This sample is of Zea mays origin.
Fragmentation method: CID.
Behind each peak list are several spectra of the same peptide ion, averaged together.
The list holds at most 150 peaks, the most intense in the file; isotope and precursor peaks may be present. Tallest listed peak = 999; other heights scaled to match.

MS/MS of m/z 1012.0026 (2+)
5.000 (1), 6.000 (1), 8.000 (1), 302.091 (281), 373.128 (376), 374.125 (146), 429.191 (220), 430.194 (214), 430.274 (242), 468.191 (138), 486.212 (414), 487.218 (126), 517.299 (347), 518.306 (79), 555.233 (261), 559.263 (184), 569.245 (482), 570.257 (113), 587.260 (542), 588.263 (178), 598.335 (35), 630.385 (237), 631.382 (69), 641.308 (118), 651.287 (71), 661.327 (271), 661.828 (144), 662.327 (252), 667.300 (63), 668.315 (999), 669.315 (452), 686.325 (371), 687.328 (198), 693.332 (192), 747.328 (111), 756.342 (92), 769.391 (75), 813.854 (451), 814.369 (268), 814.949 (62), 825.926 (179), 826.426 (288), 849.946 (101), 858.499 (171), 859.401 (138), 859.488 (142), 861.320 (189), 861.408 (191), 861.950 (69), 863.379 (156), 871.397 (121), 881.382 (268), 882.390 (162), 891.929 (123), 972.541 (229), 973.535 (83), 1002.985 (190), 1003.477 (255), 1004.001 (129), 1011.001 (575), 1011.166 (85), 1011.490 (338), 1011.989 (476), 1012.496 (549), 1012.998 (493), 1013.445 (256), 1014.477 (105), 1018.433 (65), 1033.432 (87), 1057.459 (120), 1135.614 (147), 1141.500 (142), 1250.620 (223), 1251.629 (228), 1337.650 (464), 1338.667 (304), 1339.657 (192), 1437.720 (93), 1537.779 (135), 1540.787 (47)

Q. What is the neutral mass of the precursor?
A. The value is 2021.991 Da, the product of (m/z − 1.00728) and 2.

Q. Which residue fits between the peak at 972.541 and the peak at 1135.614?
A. A gap of 163.073 fits tyrosine (Y), residue mass 163.063.

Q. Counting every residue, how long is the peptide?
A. The peptide has 19 residues.

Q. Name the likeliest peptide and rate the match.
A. DDAALTVSDYNDILSALAR, probability 0.99

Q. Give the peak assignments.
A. b7-H2O (668.315), parent²⁺ 13C (1012.496), b6 (587.260), parent²⁺ 13C2 (1012.998), b6-H2O (569.245), parent²⁺ (1011.989), y12 (1337.650), b7-H2O 13C (669.315), b5 (486.212), b4 (373.128), b7 (686.325), y5 (517.299), y12 13C (1338.667), y15²⁺ 13C (826.426), b3 (302.091), parent-NH3²⁺ (1003.477), y4 (430.274), y6 (630.385), y9 (972.541), y11 13C (1251.629), y11 (1250.620), b7 13C (687.328), y12 13C2 (1339.657), parent-H2O²⁺ (1002.985), a6 (559.263), y15²⁺ (825.926), b6 13C (588.263), y8 (858.499), y10 (1135.614), b4 13C (374.125), b5-H2O (468.191), y14 (1537.779), b5 13C (487.218), b6-H2O 13C (570.257), b10-H2O (1033.432), y9 13C (973.535), y5 13C (518.306), y14²⁺ (769.391), y6 13C (631.382)

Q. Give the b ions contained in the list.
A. b3, b4, b5, b6 and b7.

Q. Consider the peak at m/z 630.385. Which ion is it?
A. m/z 630.385 is labelled y6, which refers to the last 6 residues (LSALAR), charge 1+.

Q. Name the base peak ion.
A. What appears at m/z 668.315 is b7-H2O, namely the first 7 residues (DDAALTV), charge 1+ after loss of water.

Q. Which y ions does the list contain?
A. y4, y5, y6, y8, y9, y10, y11, y12, y14 and y15.